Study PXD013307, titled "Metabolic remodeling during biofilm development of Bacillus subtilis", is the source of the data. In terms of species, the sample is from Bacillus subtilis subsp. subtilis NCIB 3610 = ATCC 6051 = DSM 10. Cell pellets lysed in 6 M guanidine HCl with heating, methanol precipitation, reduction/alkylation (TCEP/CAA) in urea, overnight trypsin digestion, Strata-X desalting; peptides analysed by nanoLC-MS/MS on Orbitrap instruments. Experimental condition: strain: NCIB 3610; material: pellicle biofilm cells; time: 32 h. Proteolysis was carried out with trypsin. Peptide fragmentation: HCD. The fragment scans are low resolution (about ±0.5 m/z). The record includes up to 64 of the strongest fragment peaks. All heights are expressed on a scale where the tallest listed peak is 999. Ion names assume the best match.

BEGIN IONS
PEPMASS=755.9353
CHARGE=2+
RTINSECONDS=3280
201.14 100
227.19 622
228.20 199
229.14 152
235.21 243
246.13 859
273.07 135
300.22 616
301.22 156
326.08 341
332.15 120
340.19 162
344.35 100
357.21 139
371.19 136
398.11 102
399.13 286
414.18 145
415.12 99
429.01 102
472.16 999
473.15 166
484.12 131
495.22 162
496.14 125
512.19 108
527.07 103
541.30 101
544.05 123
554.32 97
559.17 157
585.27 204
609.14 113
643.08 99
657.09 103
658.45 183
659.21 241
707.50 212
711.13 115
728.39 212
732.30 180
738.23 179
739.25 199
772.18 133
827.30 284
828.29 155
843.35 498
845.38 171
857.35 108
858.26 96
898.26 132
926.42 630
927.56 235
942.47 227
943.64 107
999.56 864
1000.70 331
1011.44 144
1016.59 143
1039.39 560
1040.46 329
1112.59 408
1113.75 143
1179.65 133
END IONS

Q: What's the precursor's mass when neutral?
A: By the relation M = (m/z − 1.00728) × 2, M is 1509.856 Da.

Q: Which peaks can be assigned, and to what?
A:
559.17 y5
658.45 y6
772.18 y7
843.35 y8
942.47 y9
472.16 y9^2+
999.56 y10
1112.59 y11
300.22 b3
399.13 b4
512.19 b5
739.25 b8
371.19 a4
484.12 a5
541.30 a6 or y5-H2O
943.64 y9 iso1
1000.70 y10 iso1
1113.75 y11 iso1

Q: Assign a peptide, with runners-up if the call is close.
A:
1) GIEVIGVANVAEALR 98%

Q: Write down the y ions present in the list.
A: y5, y6, y7, y8, y9, y10 and y11.

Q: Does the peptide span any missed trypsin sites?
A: No, none.

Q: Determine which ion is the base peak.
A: m/z 472.16 corresponds to y9^2+, i.e. the last 9 residues (VANVAEALR), charge 2+.

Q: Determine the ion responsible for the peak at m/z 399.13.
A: At m/z 399.13: b4, corresponding to the first 4 residues (GIEV), charge 1+.